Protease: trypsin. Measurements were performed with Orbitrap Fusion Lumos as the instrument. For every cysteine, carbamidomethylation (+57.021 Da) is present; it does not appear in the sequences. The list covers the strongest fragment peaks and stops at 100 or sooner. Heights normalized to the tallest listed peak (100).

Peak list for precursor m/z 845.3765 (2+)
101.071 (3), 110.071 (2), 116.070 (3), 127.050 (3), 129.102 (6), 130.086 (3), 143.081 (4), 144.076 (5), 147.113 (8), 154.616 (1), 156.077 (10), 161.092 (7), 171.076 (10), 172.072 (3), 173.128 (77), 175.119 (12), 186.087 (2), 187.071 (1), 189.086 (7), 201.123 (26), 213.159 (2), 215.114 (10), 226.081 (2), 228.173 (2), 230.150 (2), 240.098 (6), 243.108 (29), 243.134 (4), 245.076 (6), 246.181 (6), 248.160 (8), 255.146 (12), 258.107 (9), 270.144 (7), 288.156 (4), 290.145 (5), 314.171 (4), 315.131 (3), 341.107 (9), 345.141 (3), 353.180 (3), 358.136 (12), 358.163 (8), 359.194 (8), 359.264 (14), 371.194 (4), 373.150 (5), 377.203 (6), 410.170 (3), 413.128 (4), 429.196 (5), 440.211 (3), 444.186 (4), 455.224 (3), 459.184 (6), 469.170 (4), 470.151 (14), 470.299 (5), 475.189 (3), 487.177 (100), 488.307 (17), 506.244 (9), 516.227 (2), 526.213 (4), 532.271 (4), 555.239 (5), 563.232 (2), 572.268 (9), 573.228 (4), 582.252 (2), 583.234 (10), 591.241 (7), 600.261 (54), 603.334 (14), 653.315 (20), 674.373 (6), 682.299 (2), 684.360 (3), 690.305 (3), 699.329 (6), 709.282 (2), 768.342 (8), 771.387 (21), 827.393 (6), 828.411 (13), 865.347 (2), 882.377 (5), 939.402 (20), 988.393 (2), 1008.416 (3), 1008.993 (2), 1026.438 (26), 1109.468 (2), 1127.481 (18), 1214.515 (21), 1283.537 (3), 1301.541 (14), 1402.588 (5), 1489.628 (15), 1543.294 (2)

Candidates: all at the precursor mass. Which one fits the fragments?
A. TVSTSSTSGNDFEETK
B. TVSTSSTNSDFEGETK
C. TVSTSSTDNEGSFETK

A

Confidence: 0.99
Interpreted peaks: 129.10 is y1-18, 130.09 is y1-17, 147.11 is y1, 173.13 is a2, 201.12 is b2, 230.15 is y2-18, 248.16 is y2, 270.14 is b3-18, 288.16 is b3, 359.19 is y3-18, 371.19 is b4-18, 377.20 is y3, 506.24 is y4, 555.24 is y10-18^2+, 653.32 is y5, 768.34 is y6, 865.35 is y7-17, 882.38 is y7, 939.40 is y8, 1008.42 is y9-18, 1026.44 is y9, 1109.47 is y10-18, 1127.48 is y10, 1214.52 is y11, 1283.54 is y12-18, 1301.54 is y12, 1402.59 is y13, 1489.63 is y14